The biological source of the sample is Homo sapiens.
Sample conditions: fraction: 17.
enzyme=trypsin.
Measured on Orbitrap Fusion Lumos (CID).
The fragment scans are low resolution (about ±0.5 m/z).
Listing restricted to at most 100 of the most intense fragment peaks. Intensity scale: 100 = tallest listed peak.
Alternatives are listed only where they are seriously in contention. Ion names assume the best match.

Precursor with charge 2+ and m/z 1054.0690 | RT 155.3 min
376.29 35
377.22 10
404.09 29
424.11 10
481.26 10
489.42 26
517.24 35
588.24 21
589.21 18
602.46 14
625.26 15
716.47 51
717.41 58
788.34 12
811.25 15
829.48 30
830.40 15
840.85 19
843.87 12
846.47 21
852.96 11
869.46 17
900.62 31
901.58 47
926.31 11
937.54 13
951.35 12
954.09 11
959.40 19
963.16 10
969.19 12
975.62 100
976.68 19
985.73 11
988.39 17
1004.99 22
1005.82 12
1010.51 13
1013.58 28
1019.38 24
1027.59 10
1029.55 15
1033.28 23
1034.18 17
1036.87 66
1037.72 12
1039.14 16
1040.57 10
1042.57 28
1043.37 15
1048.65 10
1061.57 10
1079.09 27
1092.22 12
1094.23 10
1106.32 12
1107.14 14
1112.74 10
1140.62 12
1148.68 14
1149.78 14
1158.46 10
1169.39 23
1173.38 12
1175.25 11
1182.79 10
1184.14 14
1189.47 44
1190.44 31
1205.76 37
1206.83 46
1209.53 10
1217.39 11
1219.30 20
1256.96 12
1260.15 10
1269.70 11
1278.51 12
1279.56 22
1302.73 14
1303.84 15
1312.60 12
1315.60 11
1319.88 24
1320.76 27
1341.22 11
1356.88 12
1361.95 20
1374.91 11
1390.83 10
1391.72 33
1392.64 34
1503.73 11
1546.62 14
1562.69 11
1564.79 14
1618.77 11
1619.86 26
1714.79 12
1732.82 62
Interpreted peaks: 376.29 (y1) | 377.22 (y1 isotope) | 404.09 (b3) | 489.42 (y2) | 517.24 (b4) | 588.24 (b5) | 602.46 (y3) | 716.47 (y4) | 717.41 (b6) | 788.34 (b7) | 829.48 (y5) | 830.40 (y5 isotope) | 900.62 (y6) | 959.40 (b9) | 1148.68 (y8) | 1189.47 (b11-H2O) | 1190.44 (b11-H2O isotope) | 1205.76 (y9) | 1278.51 (b12) | 1302.73 (y10-NH3) | 1319.88 (y10) | 1390.83 (y11) | 1391.72 (b13) | 1392.64 (b13 isotope) | 1618.77 (b15)
Best match: (ac)-M(ox)DVLAEANGTFALNLLK(tmt) (very high)
Formula: C91[13C]4H156N21[15N]O29S
Calculated monoisotopic mass: 2106.1234 Da
Precursor mass error: +0.0 ppm
Protein's organism: Homo sapiens
Observed mass: 2106.123 Da
Stretches of unproven order: M1-V3, T10-F11